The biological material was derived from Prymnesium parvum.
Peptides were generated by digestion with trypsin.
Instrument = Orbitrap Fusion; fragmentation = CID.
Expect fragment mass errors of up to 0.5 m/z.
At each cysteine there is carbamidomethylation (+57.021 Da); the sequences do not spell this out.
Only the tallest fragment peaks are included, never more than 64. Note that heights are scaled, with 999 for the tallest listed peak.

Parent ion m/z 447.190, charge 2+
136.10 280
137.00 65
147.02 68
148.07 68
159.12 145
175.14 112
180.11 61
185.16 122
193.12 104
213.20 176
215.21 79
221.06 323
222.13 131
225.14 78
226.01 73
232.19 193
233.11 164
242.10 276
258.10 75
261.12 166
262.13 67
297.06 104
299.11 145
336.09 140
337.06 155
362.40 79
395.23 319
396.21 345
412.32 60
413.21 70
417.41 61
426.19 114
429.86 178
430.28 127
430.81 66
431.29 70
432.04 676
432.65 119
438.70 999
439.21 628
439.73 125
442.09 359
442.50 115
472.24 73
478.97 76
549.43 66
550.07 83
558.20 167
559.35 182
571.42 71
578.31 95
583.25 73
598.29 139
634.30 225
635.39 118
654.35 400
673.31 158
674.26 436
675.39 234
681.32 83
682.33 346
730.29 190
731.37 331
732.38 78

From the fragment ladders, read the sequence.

The precursor's neutral mass is 892.365 Da, given m/z 447.190 and charge 2+.

y ladder, read from the C-terminal end, beginning with water plus a proton (19.018):
y1 175.14: +156.12 = R
y2 232.19: +57.05 = G
y3 395.23: +163.04 = Y
y4 558.20: +162.97 = Y
y5 673.31: +115.11 = D
y6 730.29: +56.98 = G
Spacing between the final y ion and MH+: 163.08 = Y

For the b series, read from the N-terminus and start from a proton (1.007):
b2 221.06: +220.05 = a mass that would fit G + Y
b3 336.09: +115.03 = D

The peptide in the match is YGDYYGR, at 892.372 Da by calculation.

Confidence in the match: near certain
Annotation:
ion	m/z
b2	221.06
y3	395.23
y2	232.19
y6	730.29
y4	558.20
y5	673.31
b3	336.09
y1	175.14
a2	193.12